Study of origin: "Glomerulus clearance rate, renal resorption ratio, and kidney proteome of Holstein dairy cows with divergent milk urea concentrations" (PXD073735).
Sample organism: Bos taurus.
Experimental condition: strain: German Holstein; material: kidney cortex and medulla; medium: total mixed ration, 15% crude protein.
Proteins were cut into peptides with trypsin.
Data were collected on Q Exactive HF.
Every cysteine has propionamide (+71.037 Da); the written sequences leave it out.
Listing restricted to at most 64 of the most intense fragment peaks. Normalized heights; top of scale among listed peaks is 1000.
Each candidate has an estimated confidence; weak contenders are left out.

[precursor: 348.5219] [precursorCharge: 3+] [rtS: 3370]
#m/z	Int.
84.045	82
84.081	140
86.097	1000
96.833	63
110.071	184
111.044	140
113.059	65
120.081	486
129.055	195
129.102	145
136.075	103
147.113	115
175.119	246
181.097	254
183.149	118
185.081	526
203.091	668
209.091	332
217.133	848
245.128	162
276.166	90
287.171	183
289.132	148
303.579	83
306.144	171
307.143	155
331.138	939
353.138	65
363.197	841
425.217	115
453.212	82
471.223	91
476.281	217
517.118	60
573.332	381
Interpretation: EPPFPLSTR
Match confidence: 99%
Elemental formula: C48H74N12O14 | Calculated mass: 1042.5447 Da | Share of listed intensity explained: 55% | Bonds covered: 5 of 8 | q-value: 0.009 | Species: Bos taurus
Labelled peaks: 84.045 is Imm-E-H2O, 86.097 is Imm-L/I, 120.081 is Imm-F, 175.119 is y1, 209.091 is b2-H2O, 217.133 is int(PF-CO), 245.128 is int(PF), 276.166 is y2, 287.171 is y5^2+, 306.144 is b3-H2O, 363.197 is y3, 453.212 is b4-H2O, 471.223 is b4, 476.281 is y4, 573.332 is y5